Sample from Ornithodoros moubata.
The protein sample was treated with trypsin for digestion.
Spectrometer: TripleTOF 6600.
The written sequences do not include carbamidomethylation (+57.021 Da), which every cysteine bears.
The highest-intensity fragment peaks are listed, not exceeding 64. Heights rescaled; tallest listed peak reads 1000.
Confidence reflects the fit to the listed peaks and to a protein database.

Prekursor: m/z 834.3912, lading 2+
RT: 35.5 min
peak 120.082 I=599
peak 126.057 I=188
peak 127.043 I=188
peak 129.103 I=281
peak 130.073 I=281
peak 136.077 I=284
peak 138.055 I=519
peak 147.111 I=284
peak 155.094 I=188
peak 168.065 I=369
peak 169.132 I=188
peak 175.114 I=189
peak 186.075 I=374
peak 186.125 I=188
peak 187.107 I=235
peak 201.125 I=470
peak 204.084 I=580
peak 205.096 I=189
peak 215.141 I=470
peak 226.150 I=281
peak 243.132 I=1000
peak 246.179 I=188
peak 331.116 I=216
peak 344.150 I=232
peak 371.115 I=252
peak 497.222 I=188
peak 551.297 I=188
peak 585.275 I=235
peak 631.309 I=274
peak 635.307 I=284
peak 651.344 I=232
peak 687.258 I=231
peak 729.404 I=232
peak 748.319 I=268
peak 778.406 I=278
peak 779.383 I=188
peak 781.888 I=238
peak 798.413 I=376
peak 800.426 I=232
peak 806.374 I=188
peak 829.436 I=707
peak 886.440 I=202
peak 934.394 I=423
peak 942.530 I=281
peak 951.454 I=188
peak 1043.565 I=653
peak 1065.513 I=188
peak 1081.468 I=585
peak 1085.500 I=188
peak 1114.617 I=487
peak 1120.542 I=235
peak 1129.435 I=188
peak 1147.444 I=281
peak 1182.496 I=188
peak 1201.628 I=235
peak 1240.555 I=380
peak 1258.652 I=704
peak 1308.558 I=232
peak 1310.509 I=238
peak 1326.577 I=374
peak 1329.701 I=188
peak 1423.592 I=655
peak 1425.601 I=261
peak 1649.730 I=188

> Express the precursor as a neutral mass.
With 1.00728 as the proton mass, (m/z − 1.00728) × 2 = 1666.768 Da.

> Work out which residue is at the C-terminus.
K, that is, lysine.

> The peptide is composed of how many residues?
15 residues long.

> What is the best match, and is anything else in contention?
IEVSGTFGEYM[Oxidation]FSGK (0.90)

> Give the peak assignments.
120.082 F immonium, 129.103 y1-18, 136.077 Y immonium, 147.111 y1, 187.107 y2-17, 215.141 a2, 243.132 b2, 585.275 y5, 748.319 y6, 934.394 y8, 1081.468 y9, 1182.496 y10, 1308.558 y12-18, 1326.577 y12, 1425.601 y13

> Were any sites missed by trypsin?
Zero.

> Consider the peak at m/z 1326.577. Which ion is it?
You are looking at y12 at m/z 1326.577, which corresponds to the last 12 residues (SGTFGEYMFSGK), charge 1+.

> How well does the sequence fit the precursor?
By calculation the m/z is 834.3847, which means an error of +7.8 ppm.

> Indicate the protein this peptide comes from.
TEP1-F (Q8IT76), residues 99 to 113.